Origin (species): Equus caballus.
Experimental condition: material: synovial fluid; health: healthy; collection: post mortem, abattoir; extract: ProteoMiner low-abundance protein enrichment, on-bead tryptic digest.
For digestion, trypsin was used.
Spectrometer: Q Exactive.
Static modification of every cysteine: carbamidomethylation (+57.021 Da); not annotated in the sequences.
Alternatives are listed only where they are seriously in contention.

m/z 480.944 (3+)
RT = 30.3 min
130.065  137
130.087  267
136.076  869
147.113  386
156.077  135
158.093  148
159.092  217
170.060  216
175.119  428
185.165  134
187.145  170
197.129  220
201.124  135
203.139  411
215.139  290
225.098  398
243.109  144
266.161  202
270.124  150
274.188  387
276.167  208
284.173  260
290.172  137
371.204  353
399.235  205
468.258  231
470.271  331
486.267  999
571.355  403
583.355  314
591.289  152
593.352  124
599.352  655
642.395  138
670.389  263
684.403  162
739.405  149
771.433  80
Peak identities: y1 +K (147.113), y2 +H (284.173), y3 +S (371.204), y4 +V (470.271), y5 +L (583.355), y6 +T (684.403), y7 +S (771.433), b3 +RLE (399.235), b4 +S (486.267), b5 +I (599.352), b6 +A (670.389), y1-NH3 (130.087), y2-H2O (266.161), b4-H2O (468.258), b7-H2O (739.405), a5 (571.355), a6 (642.395), int TL-CO (187.145), int TL-H2O (197.129), int SI (201.124), int TL (215.139), int SH (225.098)
Match: RLESIASTLVSHK (confidence 99%)
PTMs: none
Molecular formula: C62H109N19O20
Matched intensity: 62%
Bond coverage: 10 of 12
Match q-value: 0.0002
Precursor neutral mass: 1439.810 Da
Residues the ladder does not order: R1-E3